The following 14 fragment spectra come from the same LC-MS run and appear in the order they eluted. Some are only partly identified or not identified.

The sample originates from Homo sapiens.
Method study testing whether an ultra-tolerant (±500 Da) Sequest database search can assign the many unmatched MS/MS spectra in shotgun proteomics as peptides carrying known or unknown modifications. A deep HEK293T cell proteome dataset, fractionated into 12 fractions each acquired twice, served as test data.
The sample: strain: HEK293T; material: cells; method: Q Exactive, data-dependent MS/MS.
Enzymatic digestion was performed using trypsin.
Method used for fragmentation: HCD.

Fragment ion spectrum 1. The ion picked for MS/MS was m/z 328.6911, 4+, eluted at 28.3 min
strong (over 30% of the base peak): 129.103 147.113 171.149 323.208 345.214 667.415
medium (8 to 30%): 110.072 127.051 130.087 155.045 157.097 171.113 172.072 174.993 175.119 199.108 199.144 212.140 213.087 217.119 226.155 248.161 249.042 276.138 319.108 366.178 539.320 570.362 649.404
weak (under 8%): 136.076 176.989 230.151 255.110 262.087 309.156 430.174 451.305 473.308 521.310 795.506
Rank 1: VVGNM[Oxidation]KPPKPTK
Reliability: very high
PTMs: oxidation on M5 | Molecular formula: C58H102N16O16S | Matched intensity: 80% | Stretches of unproven order: G3-M5
Explained peaks: 129.103 y1-H2O | 130.087 y1-NH3 | 147.113 y1 | 157.097 internal-VG | 171.113 internal-PT-CO | 171.149 a2 | 172.072 internal-GN | 199.108 internal-PT | 199.144 b2 | 226.155 internal-KP | 230.151 y2-H2O | 248.161 y2 | 262.087 internal-NM[Oxidation] | 276.138 internal-M[Oxidation]K | 319.108 internal-GNM[Oxidation] | 323.208 internal-KPP | 345.214 y3 | 451.305 internal-KPPK | 473.308 y4 | 521.310 internal-PPKPT | 570.362 y5 | 649.404 y6-H2O | 667.415 y6 | 795.506 y7

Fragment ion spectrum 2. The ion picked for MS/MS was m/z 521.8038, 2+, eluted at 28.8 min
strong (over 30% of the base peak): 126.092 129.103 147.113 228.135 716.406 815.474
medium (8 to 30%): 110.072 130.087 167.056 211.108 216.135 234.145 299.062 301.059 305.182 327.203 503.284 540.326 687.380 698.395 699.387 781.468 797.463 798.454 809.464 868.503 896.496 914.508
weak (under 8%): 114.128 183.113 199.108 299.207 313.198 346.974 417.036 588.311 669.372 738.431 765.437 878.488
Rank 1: [Acetyl]-GKVGRPTASK
Reliability: very high
PTMs: acetylation on the N-terminus | Molecular formula: C44H79N15O14 | Matched intensity: 72% | Stretches of unproven order: G1-K2, G4-R5, P6-T7
Explained peaks: 129.103 y1-H2O | 130.087 y1-NH3 | 147.113 y1 | 199.108 internal-PT | 211.108 b2-NH3 | 216.135 y2-H2O | 228.135 b2 | 234.145 y2 | 299.207 a3 | 305.182 y3 | 313.198 internal-VGR | 327.203 b3 | 503.284 y5 | 540.326 b5 | 698.395 y7-H2O | 716.406 y7 | 738.431 b7 | 781.468 a8 | 797.463 y8-H2O | 798.454 y8-NH3 | 809.464 b8 | 815.474 y8 | 868.503 a9 | 878.488 b9-H2O | 896.496 b9

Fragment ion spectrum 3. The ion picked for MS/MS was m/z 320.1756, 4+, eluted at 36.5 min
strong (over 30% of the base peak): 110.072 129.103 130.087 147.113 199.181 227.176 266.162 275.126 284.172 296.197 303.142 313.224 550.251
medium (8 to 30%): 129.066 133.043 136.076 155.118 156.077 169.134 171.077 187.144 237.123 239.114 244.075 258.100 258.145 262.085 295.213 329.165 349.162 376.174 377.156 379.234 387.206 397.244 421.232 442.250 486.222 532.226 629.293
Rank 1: LIC[Carbamidomethyl]TIQQHHK
Reliability: very high
PTMs: carbamidomethylation on C3 | Molecular formula: C55H92N18O15S | Matched intensity: 49% | Stretches of unproven order: T4-Q7
Explained peaks: 110.072 Imm-H | 129.103 y1-H2O | 130.087 y1-NH3 | 133.043 Imm-C(cam) | 147.113 y1 | 199.181 a2 | 227.176 b2 | 266.162 y2-H2O | 284.172 y2 | 387.206 b3 | 421.232 y3

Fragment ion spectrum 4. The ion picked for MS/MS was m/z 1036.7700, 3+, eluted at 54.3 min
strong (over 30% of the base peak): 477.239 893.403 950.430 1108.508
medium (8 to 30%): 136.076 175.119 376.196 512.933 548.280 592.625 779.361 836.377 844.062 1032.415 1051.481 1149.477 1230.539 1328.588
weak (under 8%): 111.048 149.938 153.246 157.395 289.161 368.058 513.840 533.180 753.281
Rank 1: GSQGGGGGGSSSSSVVSSGGDEGYGTGGGGSSATSGGR
Reliability: high
PTMs: none | Molecular formula: C117H186N42O58 | Matched intensity: 85% | Stretches of unproven order: G1-V15, V16-E22, G23-Y24, G30-S32
Explained peaks: 136.076 Imm-Y | 175.119 y1 | 289.161 y3 | 376.196 y4 | 477.239 y5 | 548.280 y6 | 779.361 y9 | 836.377 y10 | 893.403 y11 | 950.430 y12 | 1032.415 b14-H2O | 1051.481 y13 | 1108.508 y14 | 1149.477 b15 | 1230.539 b16-H2O | 1328.588 y16

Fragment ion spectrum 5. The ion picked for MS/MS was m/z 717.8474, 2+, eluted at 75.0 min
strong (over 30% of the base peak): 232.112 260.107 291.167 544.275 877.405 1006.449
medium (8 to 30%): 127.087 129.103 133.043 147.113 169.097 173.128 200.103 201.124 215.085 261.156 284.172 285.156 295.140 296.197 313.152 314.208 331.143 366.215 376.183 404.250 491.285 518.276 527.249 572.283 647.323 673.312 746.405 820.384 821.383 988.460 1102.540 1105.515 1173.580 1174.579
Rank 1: [Carbamyl]-KGTVEGFEPADNK
Reliability: very high
PTMs: carbamylation on the N-terminus | Molecular formula: C61H95N17O23 | Matched intensity: 37% | Stretches of unproven order: K1-T3, P9-A10
Explained peaks: 129.103 y1-H2O | 147.113 y1 | 261.156 y2 | 313.152 b3-NH3 | 376.183 y3 | 527.249 y5-NH3 | 544.275 y5 | 673.312 y6 | 820.384 y7 | 877.405 y8 | 1006.449 y9 | 1105.515 y10

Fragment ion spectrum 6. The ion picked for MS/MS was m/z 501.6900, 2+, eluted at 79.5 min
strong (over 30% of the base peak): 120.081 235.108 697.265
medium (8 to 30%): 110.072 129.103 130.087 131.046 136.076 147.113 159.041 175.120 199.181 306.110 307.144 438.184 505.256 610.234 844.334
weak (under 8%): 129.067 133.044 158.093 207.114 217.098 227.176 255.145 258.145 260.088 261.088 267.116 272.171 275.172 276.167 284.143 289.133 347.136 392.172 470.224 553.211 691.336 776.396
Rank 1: [Carbamyl]-DFSGDMC[Carbamidomethyl]K
Reliability: high
PTMs: carbamylation on the N-terminus and carbamidomethylation on C7 | Molecular formula: C39H59N11O16S2 | Matched intensity: 77% | Stretches of unproven order: none
Explained peaks: 120.081 Imm-F | 129.103 y1-H2O | 130.087 y1-NH3 | 131.046 a1 | 133.044 Imm-C(cam) | 147.113 y1 | 159.041 b1 | 207.114 internal-FS-CO | 217.098 internal-FS-H2O | 235.108 internal-FS | 260.088 internal-SGD | 289.133 y2-H2O | 306.110 b2 | 307.144 y2 | 438.184 y3 | 553.211 y4 | 610.234 y5 | 697.265 y6 | 844.334 y7

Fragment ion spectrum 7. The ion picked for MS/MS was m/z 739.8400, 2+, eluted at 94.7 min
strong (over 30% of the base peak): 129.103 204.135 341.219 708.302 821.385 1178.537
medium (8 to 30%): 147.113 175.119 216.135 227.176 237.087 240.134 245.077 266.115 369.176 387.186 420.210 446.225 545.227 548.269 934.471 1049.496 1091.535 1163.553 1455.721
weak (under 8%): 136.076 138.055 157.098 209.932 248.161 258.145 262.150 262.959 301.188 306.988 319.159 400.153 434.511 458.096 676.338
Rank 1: [Carbamyl]-EKEDLLC[Carbamidomethyl]GATDGK
Reliability: high
PTMs: carbamylation on the N-terminus and carbamidomethylation on C7 | Molecular formula: C59H99N17O25S | Matched intensity: 65% | Stretches of unproven order: E1-K2, G8-A9
Explained peaks: 129.103 y1-H2O | 147.113 y1 | 204.135 y2 | 227.176 internal-LL | 240.134 internal-KE-H2O | 245.077 internal-ED | 258.145 internal-KE | 319.159 y3 | 420.210 y4 | 545.227 b4 | 548.269 y6 | 708.302 y7 | 821.385 y8 | 934.471 y9 | 1049.496 y10 | 1178.537 y11

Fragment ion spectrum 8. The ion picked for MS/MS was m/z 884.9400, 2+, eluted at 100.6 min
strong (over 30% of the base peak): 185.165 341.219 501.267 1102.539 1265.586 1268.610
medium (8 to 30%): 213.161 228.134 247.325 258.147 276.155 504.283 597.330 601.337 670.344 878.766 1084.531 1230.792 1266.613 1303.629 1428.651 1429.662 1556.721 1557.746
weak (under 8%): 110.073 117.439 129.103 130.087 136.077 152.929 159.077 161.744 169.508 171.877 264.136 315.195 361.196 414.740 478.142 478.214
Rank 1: IVQYYGC[Carbamidomethyl]LRDPQEK
Reliability: high
PTMs: carbamidomethylation on C7 | Molecular formula: C78H121N21O24S | Matched intensity: 72% | Stretches of unproven order: I1-V2, G6-D10, P11-Q12, E13-K14
Explained peaks: 129.103 y1-H2O | 130.087 y1-NH3 | 136.077 Imm-Y | 185.165 a2 | 213.161 b2 | 228.134 internal-VQ | 258.147 y2-H2O | 276.155 y2 | 341.219 b3 | 501.267 y4 | 504.283 b4 | 1084.531 y9-H2O | 1102.539 y9 | 1265.586 y10 | 1268.610 b10 | 1428.651 y11 | 1429.662 y11 isotope | 1556.721 y12

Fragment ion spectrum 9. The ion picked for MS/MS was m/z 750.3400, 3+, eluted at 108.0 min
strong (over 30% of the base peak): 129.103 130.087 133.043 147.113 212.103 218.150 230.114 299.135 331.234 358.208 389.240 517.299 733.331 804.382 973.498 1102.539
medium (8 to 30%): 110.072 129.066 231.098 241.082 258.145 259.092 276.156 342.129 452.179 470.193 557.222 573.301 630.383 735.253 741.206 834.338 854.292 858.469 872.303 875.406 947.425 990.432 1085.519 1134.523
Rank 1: EETQSC[Carbamidomethyl]PNSLEDNNLQLEK picked at isotope +1
Reliability: high
PTMs: carbamidomethylation on C6 | Molecular formula: C90H146N26O39S | Matched intensity: 64% | Stretches of unproven order: T3-L10
Explained peaks: 129.103 y1-H2O | 130.087 y1-NH3 | 133.043 Imm-C(cam) | 147.113 y1 | 212.103 internal-PN | 230.114 internal-TQ | 231.098 a2 | 241.082 b2-H2O | 258.145 y2-H2O | 259.092 b2 | 276.156 y2 | 299.135 internal-PNS | 342.129 b3-H2O | 389.240 y3 | 470.193 b4-H2O | 517.299 y4 | 557.222 b5-H2O | 630.383 y5 | 858.469 y7 | 973.498 y8 | 1085.519 y9-NH3 | 1102.539 y9

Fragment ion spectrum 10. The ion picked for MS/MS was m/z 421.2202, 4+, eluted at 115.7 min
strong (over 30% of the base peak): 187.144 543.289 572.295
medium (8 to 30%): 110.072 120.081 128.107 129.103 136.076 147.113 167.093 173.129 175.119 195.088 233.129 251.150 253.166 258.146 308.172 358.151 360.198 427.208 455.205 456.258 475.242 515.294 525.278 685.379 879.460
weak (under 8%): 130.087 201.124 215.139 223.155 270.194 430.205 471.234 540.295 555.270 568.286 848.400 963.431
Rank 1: IREGSPYGHLPNWR
Reliability: very high
PTMs: none | Molecular formula: C76H112N24O20 | Matched intensity: 69% | Stretches of unproven order: I1-R2, E3-G4, P6-Y7, G8-H9, N12-W13
Explained peaks: 110.072 Imm-H | 136.076 Imm-Y | 167.093 internal-GH-CO | 175.119 y1 | 195.088 internal-GH | 223.155 internal-HL-CO | 251.150 internal-HL | 253.166 b2-NH3 | 270.194 b2 | 308.172 internal-GHL | 358.151 internal-YGH | 430.205 internal-REGS | 455.205 internal-PYGH | 456.258 b4 | 471.234 internal-YGHL | 475.242 y3 | 515.294 a5 | 525.278 b5-H2O | 543.289 b5 | 555.270 y4-NH3 | 568.286 internal-PYGHL | 572.295 y4 | 685.379 y5 | 879.460 y7

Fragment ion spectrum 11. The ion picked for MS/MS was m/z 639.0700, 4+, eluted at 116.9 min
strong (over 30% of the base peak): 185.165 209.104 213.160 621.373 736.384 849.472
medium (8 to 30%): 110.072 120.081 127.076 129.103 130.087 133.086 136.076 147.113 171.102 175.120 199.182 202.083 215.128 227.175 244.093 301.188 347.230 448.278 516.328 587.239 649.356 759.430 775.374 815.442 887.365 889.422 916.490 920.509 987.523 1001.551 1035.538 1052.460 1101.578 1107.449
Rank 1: VLFRPSDTANSSNQDALSSNTSLK picked at isotope +1
Reliability: moderate
Also possible: VLFRPSDTANSSN[Deamidated]QDALSSNTSLK (very low)
Explained peaks, taking the likeliest candidate: 120.081 Imm-F | 129.103 y1-H2O | 130.087 y1-NH3 | 147.113 y1 | 185.165 a2 | 202.083 internal-NS | 213.160 b2 | 244.093 internal-QD | 347.230 y3 | 448.278 y4 | 516.328 b4 | 649.356 y6 | 736.384 y7 | 815.442 b7 | 849.472 y8 | 916.490 b8 | 920.509 y9 | 987.523 b9 | 1035.538 y10 | 1101.578 b10

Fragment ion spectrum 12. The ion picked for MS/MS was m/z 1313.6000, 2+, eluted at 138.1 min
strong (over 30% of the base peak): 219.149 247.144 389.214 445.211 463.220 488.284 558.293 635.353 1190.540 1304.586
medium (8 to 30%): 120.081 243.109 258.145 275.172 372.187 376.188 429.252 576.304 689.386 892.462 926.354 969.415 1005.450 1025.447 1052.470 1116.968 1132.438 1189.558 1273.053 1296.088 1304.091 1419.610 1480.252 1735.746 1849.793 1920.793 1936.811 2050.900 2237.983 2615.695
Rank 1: FVESILSNNTTDDHC[Carbamidomethyl]QEFVNQK picked at isotope +1
Reliability: high
PTMs: carbamidomethylation on C15 | Molecular formula: C111H169N31O41S | Matched intensity: 78% | Stretches of unproven order: F1-V2, N9-T11, Q16-E17, Q21-K22
Explained peaks: 120.081 Imm-F | 219.149 a2 | 243.109 internal-NQ | 247.144 b2 | 258.145 y2-NH3 | 275.172 y2 | 372.187 y3-NH3 | 376.188 b3 | 389.214 y3 | 445.211 b4-H2O | 463.220 b4 | 488.284 y4 | 558.293 b5-H2O | 576.304 b5 | 635.353 y5 | 689.386 b6 | 892.462 y7 | 1025.447 y17++ | 1052.470 y8 | 1189.558 y9 | 1304.091 p-H2O++ | 1304.586 y10 | 1419.610 y11 | 1735.746 y14 | 1849.793 y15 | 1936.811 y16

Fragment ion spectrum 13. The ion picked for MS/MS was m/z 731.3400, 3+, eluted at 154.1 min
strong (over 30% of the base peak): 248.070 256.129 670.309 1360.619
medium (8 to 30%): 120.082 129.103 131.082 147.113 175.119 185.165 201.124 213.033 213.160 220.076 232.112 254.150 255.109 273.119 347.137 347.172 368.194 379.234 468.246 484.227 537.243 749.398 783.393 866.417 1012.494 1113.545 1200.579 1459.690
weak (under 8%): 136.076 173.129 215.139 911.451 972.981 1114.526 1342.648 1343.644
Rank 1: SC[Carbamidomethyl]VNGTLVC[Carbamidomethyl]STTQLWHGDR picked at isotope +1
Reliability: moderate
Also possible: SC[Carbamidomethyl]VN[Deamidated]GTLVC[Carbamidomethyl]STTQLWHGDR (very low)
Deamidation and a 13C precursor both add about 1 Da.
Explained peaks, taking the likeliest candidate: 175.119 y1 | 185.165 internal-LV-CO | 213.160 internal-LV | 215.139 internal-TL | 220.076 a2 | 248.070 b2 | 273.119 y2-NH3 | 347.137 b3 | 347.172 y3 | 484.227 y4 | 670.309 y5 | 783.393 y6 | 911.451 y7 | 1012.494 y8 | 1113.545 y9 | 1200.579 y10 | 1360.619 y11 | 1459.690 y12

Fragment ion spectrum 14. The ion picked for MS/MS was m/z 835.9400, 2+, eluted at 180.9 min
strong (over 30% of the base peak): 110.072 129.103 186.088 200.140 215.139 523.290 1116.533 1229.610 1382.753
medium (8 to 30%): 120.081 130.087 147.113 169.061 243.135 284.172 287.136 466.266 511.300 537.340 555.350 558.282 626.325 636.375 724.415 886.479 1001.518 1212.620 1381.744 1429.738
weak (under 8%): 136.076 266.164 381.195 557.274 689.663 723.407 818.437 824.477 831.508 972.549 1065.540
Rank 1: EIAKLDDFLDLNHK
Reliability: very high
PTMs: none | Molecular formula: C75H119N19O24 | Matched intensity: 61% | Stretches of unproven order: E1-I2, A3-K4, F8-L9, L11-N12
Explained peaks: 110.072 Imm-H | 120.081 Imm-F | 129.103 y1-H2O | 130.087 y1-NH3 | 147.113 y1 | 200.140 internal-AK | 215.139 a2 | 243.135 b2 | 266.164 y2-H2O | 284.172 y2 | 511.300 y4 | 537.340 b5-H2O | 555.350 b5 | 626.325 y5 | 886.479 y7 | 1116.533 y9 | 1229.610 y10